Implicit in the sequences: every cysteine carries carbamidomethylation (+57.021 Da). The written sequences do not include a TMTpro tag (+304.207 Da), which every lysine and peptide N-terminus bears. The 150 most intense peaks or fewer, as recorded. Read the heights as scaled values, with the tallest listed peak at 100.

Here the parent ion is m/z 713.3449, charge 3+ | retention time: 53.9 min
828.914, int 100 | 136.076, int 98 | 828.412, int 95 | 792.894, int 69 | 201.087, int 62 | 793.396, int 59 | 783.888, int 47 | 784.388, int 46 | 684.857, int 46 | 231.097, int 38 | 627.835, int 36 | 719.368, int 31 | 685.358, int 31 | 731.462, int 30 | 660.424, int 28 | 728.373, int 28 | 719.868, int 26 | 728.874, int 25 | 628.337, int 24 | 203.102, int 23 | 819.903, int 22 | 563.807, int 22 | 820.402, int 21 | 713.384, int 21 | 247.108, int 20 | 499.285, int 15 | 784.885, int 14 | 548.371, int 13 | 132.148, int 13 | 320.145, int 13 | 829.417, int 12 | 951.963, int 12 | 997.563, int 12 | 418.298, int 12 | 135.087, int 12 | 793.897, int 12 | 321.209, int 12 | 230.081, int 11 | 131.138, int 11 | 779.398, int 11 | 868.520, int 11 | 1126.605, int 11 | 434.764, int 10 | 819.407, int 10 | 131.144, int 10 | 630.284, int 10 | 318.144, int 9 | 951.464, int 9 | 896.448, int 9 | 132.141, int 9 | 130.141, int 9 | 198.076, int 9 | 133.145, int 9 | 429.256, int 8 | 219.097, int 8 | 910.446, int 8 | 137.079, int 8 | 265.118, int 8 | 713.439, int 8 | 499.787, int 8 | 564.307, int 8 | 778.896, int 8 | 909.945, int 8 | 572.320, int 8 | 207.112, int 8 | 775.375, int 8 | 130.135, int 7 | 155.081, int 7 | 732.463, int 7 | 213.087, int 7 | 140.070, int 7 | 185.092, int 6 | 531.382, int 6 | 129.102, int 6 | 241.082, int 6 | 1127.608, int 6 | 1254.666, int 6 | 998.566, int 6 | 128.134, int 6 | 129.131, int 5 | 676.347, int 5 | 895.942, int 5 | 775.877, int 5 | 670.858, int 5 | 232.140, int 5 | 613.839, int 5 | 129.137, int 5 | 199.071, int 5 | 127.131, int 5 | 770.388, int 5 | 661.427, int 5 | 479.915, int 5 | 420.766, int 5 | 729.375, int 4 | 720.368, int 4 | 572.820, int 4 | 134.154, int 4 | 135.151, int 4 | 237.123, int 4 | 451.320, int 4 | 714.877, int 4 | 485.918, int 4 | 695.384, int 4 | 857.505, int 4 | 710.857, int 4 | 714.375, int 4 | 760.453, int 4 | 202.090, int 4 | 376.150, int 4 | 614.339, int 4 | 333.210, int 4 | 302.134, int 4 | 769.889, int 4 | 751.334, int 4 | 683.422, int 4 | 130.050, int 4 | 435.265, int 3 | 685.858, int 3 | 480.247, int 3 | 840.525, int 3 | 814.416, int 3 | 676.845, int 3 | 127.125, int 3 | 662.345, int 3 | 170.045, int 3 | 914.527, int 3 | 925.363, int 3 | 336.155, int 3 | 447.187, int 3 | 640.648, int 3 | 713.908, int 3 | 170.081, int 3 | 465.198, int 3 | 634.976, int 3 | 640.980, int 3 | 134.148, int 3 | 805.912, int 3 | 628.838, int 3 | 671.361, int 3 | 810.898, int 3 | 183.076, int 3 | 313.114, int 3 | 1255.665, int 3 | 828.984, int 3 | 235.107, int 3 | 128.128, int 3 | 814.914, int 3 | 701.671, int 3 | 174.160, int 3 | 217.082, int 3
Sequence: LLEAHEEQNSEAYTEA (prob. 99%)
Modifications: only the fixed ones | Formula: C85[13C]7H141N21[15N]2O35 | Theoretical neutral mass: 2137.0136 Da | Matched intensity: 81% | Bonds covered: 14 of 15 | Protein: Beta-soluble NSF attachment protein (Napb, P28663) | Species: Mus musculus | Neutral mass: 2137.013 Da | Cleavage: one end was not made by the enzyme | Order taken from the database: E15-A16
Peaks accounted for:
m/z 127.125: reporter
m/z 127.131: reporter
m/z 128.128: reporter
m/z 128.134: reporter
m/z 129.131: reporter
m/z 129.137: reporter
m/z 130.135: reporter
m/z 130.141: reporter
m/z 131.138: reporter
m/z 131.144: reporter
m/z 132.141: reporter
m/z 132.148: reporter
m/z 133.145: reporter
m/z 134.148: reporter
m/z 134.154: reporter
m/z 135.151: reporter
m/z 136.076: Y immonium
m/z 137.079: Y immonium iso1
m/z 199.071: int(SE-H2O)
m/z 201.087: y2-H2O
m/z 202.090: y2-H2O iso1
m/z 203.102: int(TE-CO)
m/z 207.112: int(AY-CO)
m/z 213.087: int(TE-H2O)
m/z 217.082: int(SE)
m/z 219.097: y2
m/z 231.097: int(TE)
m/z 235.107: int(AY)
m/z 237.123: int(YT-CO)
m/z 247.108: int(YT-H2O)
m/z 265.118: int(YT)
m/z 302.134: y3-H2O
m/z 318.144: int(AYT-H2O)
m/z 320.145: y3
m/z 336.155: int(AYT)
m/z 418.298: b1
m/z 434.764: b5²⁺
m/z 435.265: b5²⁺ iso1
m/z 465.198: y4-H2O
m/z 499.285: b6²⁺
m/z 499.787: b6²⁺ iso1
m/z 531.382: b2
m/z 563.807: b7²⁺
m/z 564.307: b7²⁺ iso1
m/z 627.835: b8²⁺
m/z 628.337: b8²⁺ iso1
m/z 628.838: b8²⁺ iso2
m/z 660.424: b3
m/z 661.427: b3 iso1
m/z 676.347: b9-NH3²⁺
m/z 676.845: b9-NH3²⁺ iso1
m/z 684.857: b9²⁺
m/z 685.358: b9²⁺ iso1
m/z 685.858: b9²⁺ iso2
m/z 719.368: b10-H2O²⁺
m/z 719.868: b10-H2O²⁺ iso1
m/z 720.368: b10-H2O²⁺ iso2
m/z 728.373: b10²⁺
m/z 728.874: b10²⁺ iso1
m/z 729.375: b10²⁺ iso2
m/z 731.462: b4
m/z 732.463: b4 iso1
m/z 783.888: b11-H2O²⁺
m/z 784.388: b11-H2O²⁺ iso1
m/z 784.885: b11-H2O²⁺ iso2
m/z 792.894: b11²⁺
m/z 793.396: b11²⁺ iso1
m/z 793.897: b11²⁺ iso2
m/z 819.407: b12-H2O²⁺
m/z 819.903: b12-NH3²⁺
m/z 820.402: b12-NH3²⁺ iso1
m/z 828.412: b12²⁺
m/z 828.914: b12²⁺ iso1
m/z 829.417: b12²⁺ iso2
m/z 840.525: a5
m/z 868.520: b5
m/z 909.945: b13²⁺
m/z 910.446: b13²⁺ iso1
m/z 951.464: b14-H2O²⁺
m/z 951.963: b14-NH3²⁺
m/z 997.563: b6
m/z 998.566: b6 iso1
m/z 1126.605: b7
m/z 1127.608: b7 iso1
m/z 1254.666: b8
m/z 1255.665: b8 iso1

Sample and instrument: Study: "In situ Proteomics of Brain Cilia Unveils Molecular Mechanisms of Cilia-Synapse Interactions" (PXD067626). Species of origin: Mus musculus. Sample details: extract: streptavidin-enriched biotinylated proteins; fraction: fraction 1. Enzyme used for proteolysis: trypsin. MS2 fragmentation method: HCD.